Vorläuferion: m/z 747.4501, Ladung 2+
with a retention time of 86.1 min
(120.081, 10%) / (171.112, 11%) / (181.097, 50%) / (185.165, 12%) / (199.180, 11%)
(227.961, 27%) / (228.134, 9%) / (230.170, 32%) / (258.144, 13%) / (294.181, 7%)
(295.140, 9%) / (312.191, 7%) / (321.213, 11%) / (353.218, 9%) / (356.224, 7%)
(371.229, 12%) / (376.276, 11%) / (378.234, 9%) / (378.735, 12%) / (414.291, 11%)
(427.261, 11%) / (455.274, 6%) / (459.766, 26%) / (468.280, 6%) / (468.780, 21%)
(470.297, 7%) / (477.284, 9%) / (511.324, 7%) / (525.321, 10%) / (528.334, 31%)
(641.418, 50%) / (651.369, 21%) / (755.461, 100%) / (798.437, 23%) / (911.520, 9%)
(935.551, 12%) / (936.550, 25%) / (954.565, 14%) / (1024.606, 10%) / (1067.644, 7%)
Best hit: IVSAVLLFGSMK(tmt) [very high, 99%]
Modified residues: a TMT 6/10/11-plex tag on K12 | Molecular formula: C67[13C]4H121N14[15N]O17S | Calculated monoisotopic mass: 1492.8890 Da | Explained intensity: 23% | Cleavages seen: 6 of 11 | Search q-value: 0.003
Peak annotations: 376.276 is y1; 651.369 is y4; 798.437 is y5; 911.520 is y6; 1024.606 is y7; 371.229 is b4; 470.297 is b5; 353.218 is b4-H2O; 185.165 is a2; 120.081 is imm(F); 230.170 is cleaved tag

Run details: Species: Drosophila melanogaster. Sample details: material: embryos; time: 18-24 h after egg laying; extract: anti-HA immunoprecipitation; mixed conditions: BRWD3-HA IP and Oregon-R control IP, 3 replicates each. The peptides result from digestion with trypsin. Precursors were fragmented using HCD; instrument: Orbitrap Fusion.